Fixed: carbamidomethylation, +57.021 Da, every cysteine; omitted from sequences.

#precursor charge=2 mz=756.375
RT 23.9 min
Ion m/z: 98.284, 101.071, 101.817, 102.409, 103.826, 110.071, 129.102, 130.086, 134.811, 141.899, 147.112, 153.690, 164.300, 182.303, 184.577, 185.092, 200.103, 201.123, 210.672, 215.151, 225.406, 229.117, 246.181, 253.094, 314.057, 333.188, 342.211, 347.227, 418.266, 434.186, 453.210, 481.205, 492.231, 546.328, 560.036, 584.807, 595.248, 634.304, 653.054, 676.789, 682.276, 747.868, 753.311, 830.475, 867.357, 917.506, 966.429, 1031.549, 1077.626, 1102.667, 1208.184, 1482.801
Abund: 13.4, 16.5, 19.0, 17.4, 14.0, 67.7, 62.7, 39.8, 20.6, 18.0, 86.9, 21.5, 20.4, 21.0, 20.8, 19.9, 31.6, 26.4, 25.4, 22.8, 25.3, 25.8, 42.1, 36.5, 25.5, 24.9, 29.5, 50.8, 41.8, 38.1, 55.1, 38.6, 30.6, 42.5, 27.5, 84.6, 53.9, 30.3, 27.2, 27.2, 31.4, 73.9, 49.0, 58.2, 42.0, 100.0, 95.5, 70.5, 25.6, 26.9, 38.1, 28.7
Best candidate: DLDHNSANVQATVK
Assignment confidence: high
Could also be: none
Chemical formula: C62H102N20O24
Matched intensity: 69%
Bonds covered: 12 of 13
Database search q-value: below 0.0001
Observed mass: 1510.735 Da
Order not fixed by the main ion series: D1-L2
Interpreted peaks:
101.071,imm. Q
110.071,imm. H
129.102,y1-H2O
130.086,y1-NH3
147.112,y1
200.103,internal QA
201.123,a2
229.117,b2
246.181,y2
253.094,internal DH
347.227,y3
418.266,y4
434.186,b8^2
453.210,a4
481.205,b4
546.328,y5
584.807,y11^2
595.248,b5
682.276,b6
747.868,precursor-NH3^2
753.311,b7
830.475,y8
867.357,b8
917.506,y9
966.429,b9
1031.549,y10

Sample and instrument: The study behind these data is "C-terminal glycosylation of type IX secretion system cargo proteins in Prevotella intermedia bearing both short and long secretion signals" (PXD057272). Organism(s): Prevotella intermedia ATCC 25611 = DSM 20706. Sample conditions: strain: ATCC 25611; medium: brain-heart infusion and tryptic soy broth with hemin, vitamin K and cysteine; time: 24 h growth. The digest was prepared with trypsin. Instrument = Orbitrap Fusion Lumos.